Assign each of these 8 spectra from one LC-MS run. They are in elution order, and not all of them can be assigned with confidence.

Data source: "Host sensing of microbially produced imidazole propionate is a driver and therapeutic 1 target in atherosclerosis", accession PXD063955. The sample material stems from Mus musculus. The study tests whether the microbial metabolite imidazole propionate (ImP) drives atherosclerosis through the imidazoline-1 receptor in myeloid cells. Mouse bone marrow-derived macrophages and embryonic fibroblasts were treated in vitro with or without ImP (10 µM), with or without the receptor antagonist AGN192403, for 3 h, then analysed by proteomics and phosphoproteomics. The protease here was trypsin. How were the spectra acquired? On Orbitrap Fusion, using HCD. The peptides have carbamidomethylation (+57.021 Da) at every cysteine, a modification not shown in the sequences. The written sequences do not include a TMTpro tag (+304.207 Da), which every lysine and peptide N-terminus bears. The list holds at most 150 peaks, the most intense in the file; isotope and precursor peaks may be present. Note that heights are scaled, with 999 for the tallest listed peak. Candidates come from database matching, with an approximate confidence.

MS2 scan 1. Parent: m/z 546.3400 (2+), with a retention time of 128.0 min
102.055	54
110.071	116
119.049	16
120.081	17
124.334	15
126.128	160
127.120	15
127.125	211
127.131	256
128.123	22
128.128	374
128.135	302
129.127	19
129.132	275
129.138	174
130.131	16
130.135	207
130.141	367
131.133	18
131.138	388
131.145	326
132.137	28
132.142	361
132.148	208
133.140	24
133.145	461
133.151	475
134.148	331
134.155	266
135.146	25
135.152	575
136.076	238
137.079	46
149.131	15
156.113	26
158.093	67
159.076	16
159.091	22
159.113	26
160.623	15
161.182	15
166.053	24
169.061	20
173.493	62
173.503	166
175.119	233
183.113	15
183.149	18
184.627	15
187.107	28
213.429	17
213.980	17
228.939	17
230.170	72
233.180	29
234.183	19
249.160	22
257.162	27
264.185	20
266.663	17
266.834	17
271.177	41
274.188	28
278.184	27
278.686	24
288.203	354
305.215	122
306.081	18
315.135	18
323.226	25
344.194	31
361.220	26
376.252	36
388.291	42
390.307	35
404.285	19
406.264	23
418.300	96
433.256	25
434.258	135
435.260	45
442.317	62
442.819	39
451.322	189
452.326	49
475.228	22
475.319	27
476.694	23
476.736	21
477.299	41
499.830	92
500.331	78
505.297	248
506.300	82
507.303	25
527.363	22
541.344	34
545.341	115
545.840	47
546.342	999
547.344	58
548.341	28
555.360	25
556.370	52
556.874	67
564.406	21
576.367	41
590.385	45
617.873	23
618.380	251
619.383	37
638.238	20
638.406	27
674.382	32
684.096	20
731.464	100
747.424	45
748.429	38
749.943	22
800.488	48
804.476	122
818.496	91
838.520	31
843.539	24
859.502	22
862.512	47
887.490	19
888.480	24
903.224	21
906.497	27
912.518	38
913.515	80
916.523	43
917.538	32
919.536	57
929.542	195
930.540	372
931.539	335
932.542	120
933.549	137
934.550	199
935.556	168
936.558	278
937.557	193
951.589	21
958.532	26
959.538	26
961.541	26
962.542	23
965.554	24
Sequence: LEALSVR [likely]
Interpreted peaks: 102.055 (imm E) | 126.128 (reporter) | 127.120 (reporter) | 127.125 (reporter) | 127.131 (reporter) | 128.123 (reporter) | 128.128 (reporter) | 128.135 (reporter) | 129.127 (reporter) | 129.132 (reporter) | 129.138 (reporter) | 130.131 (reporter) | 130.135 (reporter) | 130.141 (reporter) | 131.133 (reporter) | 131.138 (reporter) | 131.145 (reporter) | 132.137 (reporter) | 132.142 (reporter) | 132.148 (reporter) | 133.140 (reporter) | 133.145 (reporter) | 133.151 (reporter) | 134.148 (reporter) | 134.155 (reporter) | 135.146 (reporter) | 135.152 (reporter) | 158.093 (y1-NH3+) | 175.119 (y1+) | 257.162 (y2-NH3+) | 274.188 (y2+) | 305.215 (cleaved tag) | 344.194 (y3-NH3+) | 361.220 (y3+) | 390.307 (a1+) | 418.300 (b1+) | 546.342 (precursor++) | 590.385 (a3+) | 618.380 (b3+) | 619.383 (b3+ M+1) | 674.382 (y6+) | 731.464 (b4+) | 800.488 (b5-H2O+) | 818.496 (b5+)

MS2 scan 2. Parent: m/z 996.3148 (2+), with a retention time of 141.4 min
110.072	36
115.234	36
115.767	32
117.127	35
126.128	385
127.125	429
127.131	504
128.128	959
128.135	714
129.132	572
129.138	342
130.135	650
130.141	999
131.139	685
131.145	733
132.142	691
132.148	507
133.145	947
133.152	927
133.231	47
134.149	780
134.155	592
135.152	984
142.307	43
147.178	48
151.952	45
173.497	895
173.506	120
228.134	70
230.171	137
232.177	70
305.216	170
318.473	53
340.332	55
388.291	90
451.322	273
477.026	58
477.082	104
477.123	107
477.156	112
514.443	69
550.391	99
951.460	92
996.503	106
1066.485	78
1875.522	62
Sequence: no reliable match

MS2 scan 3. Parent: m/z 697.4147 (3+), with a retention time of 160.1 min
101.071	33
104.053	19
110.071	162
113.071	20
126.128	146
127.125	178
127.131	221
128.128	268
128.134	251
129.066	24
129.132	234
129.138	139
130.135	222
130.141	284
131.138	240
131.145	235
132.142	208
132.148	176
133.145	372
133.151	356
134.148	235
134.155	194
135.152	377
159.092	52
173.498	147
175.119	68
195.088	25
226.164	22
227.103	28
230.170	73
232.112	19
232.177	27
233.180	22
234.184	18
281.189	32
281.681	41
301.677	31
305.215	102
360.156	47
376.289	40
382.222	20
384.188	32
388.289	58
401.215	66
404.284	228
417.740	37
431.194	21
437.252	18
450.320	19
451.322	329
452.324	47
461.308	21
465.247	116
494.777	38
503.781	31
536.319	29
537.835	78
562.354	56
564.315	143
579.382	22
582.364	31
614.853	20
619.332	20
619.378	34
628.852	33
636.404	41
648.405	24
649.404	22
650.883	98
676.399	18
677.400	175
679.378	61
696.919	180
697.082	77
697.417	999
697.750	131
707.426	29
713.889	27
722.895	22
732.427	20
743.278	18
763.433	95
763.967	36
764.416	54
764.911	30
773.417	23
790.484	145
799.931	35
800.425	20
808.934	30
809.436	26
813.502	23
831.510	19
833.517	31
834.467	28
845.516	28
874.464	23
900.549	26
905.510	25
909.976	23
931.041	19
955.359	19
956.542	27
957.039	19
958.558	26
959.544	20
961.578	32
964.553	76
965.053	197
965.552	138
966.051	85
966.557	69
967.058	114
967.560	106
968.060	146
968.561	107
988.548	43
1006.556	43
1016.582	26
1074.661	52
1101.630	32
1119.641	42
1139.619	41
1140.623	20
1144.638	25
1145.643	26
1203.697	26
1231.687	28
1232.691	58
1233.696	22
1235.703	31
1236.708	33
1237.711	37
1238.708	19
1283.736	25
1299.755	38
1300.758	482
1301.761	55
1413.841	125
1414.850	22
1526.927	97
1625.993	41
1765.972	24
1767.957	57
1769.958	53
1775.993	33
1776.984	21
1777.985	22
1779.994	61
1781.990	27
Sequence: no peptide assigned

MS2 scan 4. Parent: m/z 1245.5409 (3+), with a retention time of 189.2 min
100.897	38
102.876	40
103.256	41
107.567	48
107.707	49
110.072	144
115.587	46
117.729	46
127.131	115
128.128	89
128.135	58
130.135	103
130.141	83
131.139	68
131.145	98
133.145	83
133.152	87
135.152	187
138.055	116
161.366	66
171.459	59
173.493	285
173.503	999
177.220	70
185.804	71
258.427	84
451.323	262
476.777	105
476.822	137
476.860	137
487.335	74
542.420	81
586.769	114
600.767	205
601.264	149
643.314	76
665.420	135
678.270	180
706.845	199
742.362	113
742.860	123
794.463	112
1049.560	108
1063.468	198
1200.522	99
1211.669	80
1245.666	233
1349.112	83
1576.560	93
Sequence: none found

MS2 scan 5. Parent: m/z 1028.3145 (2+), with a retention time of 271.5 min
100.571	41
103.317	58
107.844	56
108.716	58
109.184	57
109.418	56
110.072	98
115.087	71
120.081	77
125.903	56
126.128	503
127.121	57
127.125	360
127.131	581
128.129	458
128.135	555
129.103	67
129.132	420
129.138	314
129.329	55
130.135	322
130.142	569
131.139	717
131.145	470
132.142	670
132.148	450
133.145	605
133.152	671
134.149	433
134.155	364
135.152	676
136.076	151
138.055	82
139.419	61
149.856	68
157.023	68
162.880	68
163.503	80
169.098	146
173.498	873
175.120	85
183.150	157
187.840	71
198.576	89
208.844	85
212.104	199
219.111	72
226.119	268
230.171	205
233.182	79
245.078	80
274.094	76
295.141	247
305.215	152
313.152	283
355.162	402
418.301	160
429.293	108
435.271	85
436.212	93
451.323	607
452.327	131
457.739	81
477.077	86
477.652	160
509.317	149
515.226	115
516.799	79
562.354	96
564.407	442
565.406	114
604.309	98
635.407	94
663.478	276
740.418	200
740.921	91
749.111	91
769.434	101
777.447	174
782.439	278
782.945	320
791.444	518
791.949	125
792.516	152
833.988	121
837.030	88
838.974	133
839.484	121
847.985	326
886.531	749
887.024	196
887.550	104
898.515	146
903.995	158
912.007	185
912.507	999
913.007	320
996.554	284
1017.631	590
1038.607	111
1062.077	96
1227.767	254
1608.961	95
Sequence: not identified

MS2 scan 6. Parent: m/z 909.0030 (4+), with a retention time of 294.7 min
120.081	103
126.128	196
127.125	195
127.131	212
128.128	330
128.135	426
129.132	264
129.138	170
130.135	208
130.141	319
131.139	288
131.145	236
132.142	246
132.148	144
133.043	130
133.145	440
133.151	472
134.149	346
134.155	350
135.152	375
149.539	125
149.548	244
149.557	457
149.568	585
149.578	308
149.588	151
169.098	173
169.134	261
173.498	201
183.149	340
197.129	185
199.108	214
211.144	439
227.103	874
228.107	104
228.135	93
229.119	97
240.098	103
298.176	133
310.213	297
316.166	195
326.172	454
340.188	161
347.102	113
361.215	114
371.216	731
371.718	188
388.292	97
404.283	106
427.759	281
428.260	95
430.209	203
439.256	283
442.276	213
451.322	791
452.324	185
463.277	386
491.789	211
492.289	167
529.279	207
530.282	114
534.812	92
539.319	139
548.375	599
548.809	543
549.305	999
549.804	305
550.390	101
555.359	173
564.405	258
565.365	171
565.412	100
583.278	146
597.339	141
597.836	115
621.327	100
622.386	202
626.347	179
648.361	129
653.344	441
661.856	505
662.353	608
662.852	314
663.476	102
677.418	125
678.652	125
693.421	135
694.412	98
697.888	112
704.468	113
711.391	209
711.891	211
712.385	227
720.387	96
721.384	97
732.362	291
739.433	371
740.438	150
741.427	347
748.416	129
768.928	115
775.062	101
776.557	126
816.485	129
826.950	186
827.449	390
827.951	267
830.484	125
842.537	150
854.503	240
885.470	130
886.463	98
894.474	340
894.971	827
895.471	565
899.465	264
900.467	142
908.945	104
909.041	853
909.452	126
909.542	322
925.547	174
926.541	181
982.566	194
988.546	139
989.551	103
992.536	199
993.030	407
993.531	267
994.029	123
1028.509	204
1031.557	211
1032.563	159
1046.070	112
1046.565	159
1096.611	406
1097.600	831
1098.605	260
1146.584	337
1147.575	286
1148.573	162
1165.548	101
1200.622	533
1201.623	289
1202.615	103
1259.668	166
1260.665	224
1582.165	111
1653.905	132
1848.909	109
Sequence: not identified

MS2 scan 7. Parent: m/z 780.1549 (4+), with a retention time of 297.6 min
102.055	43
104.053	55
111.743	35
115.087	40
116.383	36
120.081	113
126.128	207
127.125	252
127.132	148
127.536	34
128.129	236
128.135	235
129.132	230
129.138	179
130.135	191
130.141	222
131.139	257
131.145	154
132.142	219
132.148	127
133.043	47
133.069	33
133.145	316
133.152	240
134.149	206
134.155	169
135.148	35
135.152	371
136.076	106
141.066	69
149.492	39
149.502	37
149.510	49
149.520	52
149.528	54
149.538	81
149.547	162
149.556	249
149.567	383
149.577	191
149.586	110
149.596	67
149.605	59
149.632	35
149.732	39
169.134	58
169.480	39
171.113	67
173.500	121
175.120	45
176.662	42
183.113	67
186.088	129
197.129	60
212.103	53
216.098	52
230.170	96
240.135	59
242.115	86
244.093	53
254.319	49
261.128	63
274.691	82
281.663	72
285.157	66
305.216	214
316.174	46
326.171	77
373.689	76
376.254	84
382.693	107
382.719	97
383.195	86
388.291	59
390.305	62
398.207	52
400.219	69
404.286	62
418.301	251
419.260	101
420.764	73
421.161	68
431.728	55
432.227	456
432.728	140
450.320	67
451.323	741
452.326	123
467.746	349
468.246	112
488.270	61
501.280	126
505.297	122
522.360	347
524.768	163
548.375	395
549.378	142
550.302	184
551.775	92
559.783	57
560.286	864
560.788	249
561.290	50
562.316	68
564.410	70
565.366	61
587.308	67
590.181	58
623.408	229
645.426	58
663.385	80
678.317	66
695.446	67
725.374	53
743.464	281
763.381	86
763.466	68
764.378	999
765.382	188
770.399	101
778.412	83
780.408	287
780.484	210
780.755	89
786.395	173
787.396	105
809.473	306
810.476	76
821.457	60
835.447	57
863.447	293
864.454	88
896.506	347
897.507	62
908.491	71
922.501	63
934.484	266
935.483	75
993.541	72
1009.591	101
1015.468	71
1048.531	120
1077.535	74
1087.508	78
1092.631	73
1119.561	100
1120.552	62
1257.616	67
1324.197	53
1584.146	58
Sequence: unknown
Seems to contain ions of: AEGSDVANAVLDGADCIM(ox)LSGETAK/4 at m/z 780.40, with 451.323 (y1+) | 505.297 (b2+) | 522.360 (y2+) | 562.316 (b3+) | 623.408 (y3+) | 764.378 (b5+) | 809.473 (y5+) | 863.447 (b6+) | 896.506 (y6+) | 934.484 (b7+) | 1009.591 (y7+) | 1119.561 (b9+)

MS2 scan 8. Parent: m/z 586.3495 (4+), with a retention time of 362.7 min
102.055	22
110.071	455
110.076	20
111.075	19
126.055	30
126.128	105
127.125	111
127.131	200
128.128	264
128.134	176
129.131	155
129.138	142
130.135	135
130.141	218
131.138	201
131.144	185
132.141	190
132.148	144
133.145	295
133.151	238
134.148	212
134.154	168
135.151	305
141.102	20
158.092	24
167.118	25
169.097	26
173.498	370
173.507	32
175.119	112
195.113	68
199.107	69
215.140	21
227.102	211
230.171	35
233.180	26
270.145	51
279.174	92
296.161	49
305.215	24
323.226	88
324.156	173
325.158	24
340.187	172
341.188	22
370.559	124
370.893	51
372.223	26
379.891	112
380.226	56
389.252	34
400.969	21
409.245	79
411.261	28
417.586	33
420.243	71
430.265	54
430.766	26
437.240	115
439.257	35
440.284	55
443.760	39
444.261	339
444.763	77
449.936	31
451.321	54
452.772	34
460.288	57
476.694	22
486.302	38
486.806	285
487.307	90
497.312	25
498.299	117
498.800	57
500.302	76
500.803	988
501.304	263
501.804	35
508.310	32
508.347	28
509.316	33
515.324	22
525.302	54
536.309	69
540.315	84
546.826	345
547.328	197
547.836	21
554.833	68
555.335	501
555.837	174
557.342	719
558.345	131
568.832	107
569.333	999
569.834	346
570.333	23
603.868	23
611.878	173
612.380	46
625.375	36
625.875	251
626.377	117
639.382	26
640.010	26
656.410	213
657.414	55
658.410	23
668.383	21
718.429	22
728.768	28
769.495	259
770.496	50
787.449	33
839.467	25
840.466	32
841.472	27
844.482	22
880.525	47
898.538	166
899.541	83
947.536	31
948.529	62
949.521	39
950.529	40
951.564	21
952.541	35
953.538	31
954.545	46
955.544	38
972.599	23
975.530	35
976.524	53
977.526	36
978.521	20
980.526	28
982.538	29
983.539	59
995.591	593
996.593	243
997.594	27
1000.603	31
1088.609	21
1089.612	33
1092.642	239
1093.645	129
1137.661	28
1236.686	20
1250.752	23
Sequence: unassigned